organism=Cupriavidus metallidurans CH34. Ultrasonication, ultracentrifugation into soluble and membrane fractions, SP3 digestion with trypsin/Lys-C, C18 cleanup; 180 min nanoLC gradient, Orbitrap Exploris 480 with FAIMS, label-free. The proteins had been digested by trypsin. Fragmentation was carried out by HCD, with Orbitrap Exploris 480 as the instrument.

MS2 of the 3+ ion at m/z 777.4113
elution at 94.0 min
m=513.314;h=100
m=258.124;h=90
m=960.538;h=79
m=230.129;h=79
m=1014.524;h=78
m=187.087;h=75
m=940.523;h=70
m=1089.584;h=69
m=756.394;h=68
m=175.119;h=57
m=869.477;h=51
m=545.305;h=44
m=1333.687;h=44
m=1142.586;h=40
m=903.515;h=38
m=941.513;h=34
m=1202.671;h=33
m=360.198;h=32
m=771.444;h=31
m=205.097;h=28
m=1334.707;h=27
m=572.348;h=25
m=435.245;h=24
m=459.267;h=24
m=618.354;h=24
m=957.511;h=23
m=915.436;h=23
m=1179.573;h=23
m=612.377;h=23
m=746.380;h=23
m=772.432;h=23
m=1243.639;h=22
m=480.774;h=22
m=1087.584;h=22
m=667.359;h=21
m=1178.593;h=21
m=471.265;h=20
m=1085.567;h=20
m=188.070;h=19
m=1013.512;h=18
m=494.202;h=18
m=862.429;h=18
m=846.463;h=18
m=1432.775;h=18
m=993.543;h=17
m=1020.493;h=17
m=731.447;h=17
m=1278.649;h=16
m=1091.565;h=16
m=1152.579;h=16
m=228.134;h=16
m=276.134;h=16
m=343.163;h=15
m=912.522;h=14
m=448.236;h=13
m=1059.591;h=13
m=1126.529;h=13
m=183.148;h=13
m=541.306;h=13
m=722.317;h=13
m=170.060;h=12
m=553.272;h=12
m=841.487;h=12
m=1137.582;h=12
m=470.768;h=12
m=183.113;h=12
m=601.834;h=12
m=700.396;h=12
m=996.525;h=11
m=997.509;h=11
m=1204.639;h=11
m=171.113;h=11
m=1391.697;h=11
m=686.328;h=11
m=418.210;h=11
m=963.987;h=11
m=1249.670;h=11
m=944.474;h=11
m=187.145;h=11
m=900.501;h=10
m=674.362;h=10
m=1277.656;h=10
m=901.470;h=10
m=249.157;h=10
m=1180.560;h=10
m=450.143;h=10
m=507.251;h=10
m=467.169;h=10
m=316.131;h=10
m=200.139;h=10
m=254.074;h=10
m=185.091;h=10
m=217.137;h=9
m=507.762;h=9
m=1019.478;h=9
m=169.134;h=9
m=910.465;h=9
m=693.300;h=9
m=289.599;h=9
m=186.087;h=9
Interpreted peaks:
| m/z | ion |
|---|---|
| 175.119 | y(1)+ +R |
| 360.198 | y(3)+ +AN |
| 459.267 | y(4)+ +V |
| 572.348 | y(5)+ +L |
| 771.444 | y(7)+ +AQ |
| 900.501 | y(8)+ +E |
| 957.511 | y(9)+ +G |
| 1014.524 | y(10)+ +G |
| 507.762 | y(10)++ |
| 1085.567 | y(11)+ +A |
| 1142.586 | y(12)+ +G |
| 1243.639 | y(13)+ +T |
| 541.306 | b(5)+ |
| 756.394 | b(8)+ +SAG |
| 869.477 | b(9)+ +I |
| 435.245 | b(9)++ |
| 940.523 | b(10)+ +A |
| 470.768 | b(10)++ |
| 1087.584 | b(11)+ +F |
| 996.525 | y(10)-H2O+ |
| 997.509 | y(10)-NH3+ |
| 513.314 | a(5)+ |
| 841.487 | a(9)+ |
| 912.522 | a(10)+ |
| 1059.591 | a(11)+ |
| 186.087 | internal-GAG |
Potential peptides:
* RAELASAGIAFTGAGGEAQLVANR	confident, 99%
PTMs: none; Mass error: -0.8 ppm; Backbone bonds with an ion: 15 of 23; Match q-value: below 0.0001; Protein: Heavy metal cation tricomponent efflux membrane fusion protein NimB (CzcB-like) (nimB, Q1LBD5); Location: 166-189; Protein's organism: Cupriavidus metallidurans